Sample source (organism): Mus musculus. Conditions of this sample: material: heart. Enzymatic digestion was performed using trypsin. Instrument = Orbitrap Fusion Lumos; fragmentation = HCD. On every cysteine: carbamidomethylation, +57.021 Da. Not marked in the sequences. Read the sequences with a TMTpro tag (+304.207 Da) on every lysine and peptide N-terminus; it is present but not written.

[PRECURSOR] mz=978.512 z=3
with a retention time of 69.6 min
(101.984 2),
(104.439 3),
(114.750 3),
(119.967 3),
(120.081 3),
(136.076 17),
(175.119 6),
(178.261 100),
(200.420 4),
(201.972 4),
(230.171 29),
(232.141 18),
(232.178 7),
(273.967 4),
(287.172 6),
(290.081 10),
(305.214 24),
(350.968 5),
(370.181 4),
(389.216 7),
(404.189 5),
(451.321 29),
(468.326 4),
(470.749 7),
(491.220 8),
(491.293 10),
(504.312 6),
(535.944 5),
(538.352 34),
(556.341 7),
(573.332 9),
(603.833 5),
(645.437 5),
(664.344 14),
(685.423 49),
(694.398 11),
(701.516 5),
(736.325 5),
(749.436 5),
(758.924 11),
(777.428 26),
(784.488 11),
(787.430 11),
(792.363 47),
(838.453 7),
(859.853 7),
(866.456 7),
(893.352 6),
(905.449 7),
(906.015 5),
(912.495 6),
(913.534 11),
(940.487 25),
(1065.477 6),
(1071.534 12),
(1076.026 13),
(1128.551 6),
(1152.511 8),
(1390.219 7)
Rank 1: WKTSFEEGTGECEVFSK
Reliability: 99%
Modified residues: only the fixed ones; Intensity explained: 31%; Backbone bonds with an ion: 11 of 16; Protein match: Heat shock 70 kDa protein 4L (Hspa4l, P48722); Protein positions: 406-422; Residues whose order the peaks leave open: K2-S4, F5-E6, T9-G10, E11-C12
Marked peaks: 120.081 is Imm-F; 305.214 is cleaved tag; 451.321 is y1; 491.293 is b1; 504.312 is b3-17^2; 538.352 is y2; 556.341 is b4^2; 685.423 is y3; 694.398 is b6^2; 758.924 is b7^2; 784.488 is y4; 787.430 is b8^2; 866.456 is b10^2; 913.534 is y5